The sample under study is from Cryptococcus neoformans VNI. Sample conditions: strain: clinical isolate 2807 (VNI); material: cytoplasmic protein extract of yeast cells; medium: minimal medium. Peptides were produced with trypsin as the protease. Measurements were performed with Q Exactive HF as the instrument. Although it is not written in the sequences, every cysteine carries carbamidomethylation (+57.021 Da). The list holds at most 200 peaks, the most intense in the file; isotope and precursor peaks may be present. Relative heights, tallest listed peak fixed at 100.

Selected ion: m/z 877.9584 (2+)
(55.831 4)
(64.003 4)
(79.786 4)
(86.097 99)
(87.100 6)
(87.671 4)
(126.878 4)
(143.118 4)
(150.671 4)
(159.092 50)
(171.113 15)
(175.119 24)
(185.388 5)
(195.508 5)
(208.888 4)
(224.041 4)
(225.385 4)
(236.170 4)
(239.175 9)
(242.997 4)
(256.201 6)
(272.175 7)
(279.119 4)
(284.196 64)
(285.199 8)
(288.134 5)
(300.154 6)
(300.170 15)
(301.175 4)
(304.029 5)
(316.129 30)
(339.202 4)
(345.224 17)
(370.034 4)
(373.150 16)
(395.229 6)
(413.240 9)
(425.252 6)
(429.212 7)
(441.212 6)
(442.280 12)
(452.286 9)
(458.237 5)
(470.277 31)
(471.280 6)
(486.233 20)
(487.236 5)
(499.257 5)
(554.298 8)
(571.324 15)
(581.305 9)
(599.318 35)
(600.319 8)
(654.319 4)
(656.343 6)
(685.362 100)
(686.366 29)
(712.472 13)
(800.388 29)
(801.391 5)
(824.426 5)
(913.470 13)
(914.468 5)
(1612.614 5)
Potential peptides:
* GLIWEGSVLDPNEGIR, firm, 99%
PTMs: none | Monoisotopic mass: 1753.8999 Da | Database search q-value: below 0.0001 | Taxon: Cryptococcus neoformans | Measured neutral mass: 1753.902 Da
Interpreted peaks:
- imm(L/I), 86.097
- imm(L/I) M+1, 87.100
- a2, 143.118
- imm(W), 159.092
- b2, 171.113
- y1, 175.119
- a3, 256.201
- int(IW-28), 272.175
- b3, 284.196
- b3 M+1, 285.199
- int(WE-28), 288.134
- int(EGI), 300.154
- int(IW), 300.170
- int(IW) M+1, 301.175
- int(WE), 316.129
- y3, 345.224
- int(WEG), 373.150
- int(IWE), 429.212
- a4, 442.280
- b4, 470.277
- b4 M+1, 471.280
- int(IWEG), 486.233
- int(IWEG) M+1, 487.236
- a5, 571.324
- b5-18, 581.305
- b5, 599.318
- b5 M+1, 600.319
- b6, 656.343
- y6, 685.362
- y6 M+1, 686.366
- y7, 800.388
- y7 M+1, 801.391
- b8-18, 824.426
- y8, 913.470
- y8 M+1, 914.468